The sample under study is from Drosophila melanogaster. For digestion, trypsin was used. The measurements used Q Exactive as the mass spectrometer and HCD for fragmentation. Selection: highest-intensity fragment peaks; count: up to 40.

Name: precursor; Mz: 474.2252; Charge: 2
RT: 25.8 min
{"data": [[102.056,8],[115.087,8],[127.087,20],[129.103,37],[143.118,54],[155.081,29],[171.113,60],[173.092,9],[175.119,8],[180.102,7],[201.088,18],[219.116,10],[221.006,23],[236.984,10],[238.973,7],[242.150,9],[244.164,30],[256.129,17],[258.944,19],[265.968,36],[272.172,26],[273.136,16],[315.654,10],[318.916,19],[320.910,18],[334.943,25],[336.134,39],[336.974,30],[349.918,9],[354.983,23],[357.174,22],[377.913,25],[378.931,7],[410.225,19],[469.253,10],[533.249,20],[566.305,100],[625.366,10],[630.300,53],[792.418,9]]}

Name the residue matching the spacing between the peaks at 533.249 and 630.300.
Measured gap 97.051 versus residue mass 97.053: a match to proline (P).

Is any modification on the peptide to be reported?
Yes: oxidation on M3 and oxidation on M7.

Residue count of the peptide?
A total of 8 residues.

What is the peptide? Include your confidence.
GIM(ox)PPNM(ox)R, 98%

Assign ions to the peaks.
175.119 -> y1+, 533.249 -> y4+, 630.300 -> y5+, 315.654 -> y5++, 171.113 -> b2+, 469.253 -> y4-CH4SO+, 566.305 -> y5-CH4SO+, 143.118 -> a2+